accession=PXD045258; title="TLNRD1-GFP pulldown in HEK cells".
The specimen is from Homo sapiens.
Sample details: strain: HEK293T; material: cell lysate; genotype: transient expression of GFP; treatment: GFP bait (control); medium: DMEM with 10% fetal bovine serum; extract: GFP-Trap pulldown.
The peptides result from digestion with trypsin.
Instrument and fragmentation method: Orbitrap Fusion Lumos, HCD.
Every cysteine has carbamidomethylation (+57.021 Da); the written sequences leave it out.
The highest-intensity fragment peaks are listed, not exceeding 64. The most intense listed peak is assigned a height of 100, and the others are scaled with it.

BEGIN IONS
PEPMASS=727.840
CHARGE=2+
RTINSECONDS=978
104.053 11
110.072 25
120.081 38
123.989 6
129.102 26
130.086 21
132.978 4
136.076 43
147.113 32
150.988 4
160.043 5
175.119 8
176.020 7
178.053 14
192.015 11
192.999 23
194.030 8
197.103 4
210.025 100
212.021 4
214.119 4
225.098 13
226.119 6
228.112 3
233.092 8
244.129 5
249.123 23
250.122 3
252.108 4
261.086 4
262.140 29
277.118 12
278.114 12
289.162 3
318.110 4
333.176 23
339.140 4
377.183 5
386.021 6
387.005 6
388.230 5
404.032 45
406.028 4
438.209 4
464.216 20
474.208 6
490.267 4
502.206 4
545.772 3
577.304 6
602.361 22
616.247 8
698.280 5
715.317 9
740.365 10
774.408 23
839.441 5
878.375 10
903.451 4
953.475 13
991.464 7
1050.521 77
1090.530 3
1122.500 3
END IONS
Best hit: YNSHNVYIMADK
Conf.: very strong
Other possibilities: none close
Modified residues: none; Formula: C64H95N17O20S; Bond coverage: 10 of 11; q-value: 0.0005; Source protein: Green fluorescent protein (GFP, P42212); Species: Aequorea victoria; Cleavage: one end was not made by the enzyme
Marked peaks:
immonium M 104.053
immonium H 110.072
y1-H2O 129.102
y1-NH3 130.086
immonium Y 136.076
y1 147.113
y2-H2O 244.129
b2-NH3 261.086
y2 262.140
b2 278.114
int MAD 318.110
y3 333.176
int NSH 339.140
int NVY 377.183
int SHNV 438.209
y4 464.216
a4 474.208
int NVYI 490.267
b4 502.206
y9++ 545.772
y5 577.304
b5 616.247
b6 715.317
y6 740.365
y7 839.441
b7 878.375
y8 953.475
b8 991.464
y9 1090.530
b9 1122.500